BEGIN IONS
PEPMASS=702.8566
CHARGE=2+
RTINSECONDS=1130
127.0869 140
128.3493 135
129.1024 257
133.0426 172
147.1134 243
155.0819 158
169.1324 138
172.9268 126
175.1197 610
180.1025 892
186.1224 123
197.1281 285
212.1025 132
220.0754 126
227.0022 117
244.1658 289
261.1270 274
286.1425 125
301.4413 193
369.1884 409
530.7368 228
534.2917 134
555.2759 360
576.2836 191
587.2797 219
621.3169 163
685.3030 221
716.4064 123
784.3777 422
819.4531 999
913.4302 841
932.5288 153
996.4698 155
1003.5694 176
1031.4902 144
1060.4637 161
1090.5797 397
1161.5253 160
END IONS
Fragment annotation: 147.1134 -> y1+; 244.1658 -> y2+; 819.4531 -> y8+; 932.5288 -> y9+; 1003.5694 -> y10+; 1090.5797 -> y11+; 155.0819 -> b2+; 1161.5253 -> b12+; 129.1024 -> y1-H2O+; 127.0869 -> a2+; 133.0426 -> imm C(cam)
Sequences that fit:
1. GPC[+57.0215]SALPNHVGAPK | confident
Modified residues: carbamidomethylation on C3
Chemical formula: C60H97N19O18S
Calculated monoisotopic mass: 1403.6980 Da
Error: +0.5 ppm
Intensity explained: 31%
Backbone bonds with an ion: 7 of 13
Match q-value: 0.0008
Protein: MAM and LDL-receptor class A domain-containing protein 1 isoform X1 (wu:fb63a08, A0AC58HW96)
Position in protein: 2782-2795

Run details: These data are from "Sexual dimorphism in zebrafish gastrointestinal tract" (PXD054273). The analysed material came from Danio rerio. Recorded for this sample: material: gastrointestinal tract. Cleaved with trypsin. MS2 spectra: HCD, acquired on Q Exactive HF.